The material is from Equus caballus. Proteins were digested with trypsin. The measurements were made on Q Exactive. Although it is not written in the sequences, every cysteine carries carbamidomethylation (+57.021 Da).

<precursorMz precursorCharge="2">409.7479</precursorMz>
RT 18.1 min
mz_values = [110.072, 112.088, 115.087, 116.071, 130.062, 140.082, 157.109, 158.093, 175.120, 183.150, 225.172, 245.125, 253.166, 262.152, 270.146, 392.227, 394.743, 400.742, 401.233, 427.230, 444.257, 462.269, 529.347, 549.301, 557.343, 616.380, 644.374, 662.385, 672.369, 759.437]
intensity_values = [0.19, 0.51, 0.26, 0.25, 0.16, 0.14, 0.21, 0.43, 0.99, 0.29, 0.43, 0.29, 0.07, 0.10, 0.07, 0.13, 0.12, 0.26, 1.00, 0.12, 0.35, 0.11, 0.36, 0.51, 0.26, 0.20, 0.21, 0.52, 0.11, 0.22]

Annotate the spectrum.
mz,ion
112.09,immonium R-NH3
157.11,y1-H2O
158.09,y1-NH3
175.12,y1
245.13,y2-NH3
253.17,b2-NH3
262.15,y2
400.74,precursor-H2O²⁺
401.23,precursor-NH3²⁺
427.23,b4-NH3
444.26,b4
462.27,y4
529.35,a5
549.30,y5
557.34,b5
616.38,a6
644.37,b6
662.39,y6

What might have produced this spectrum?
RLSSLSR
Probability correct: 99%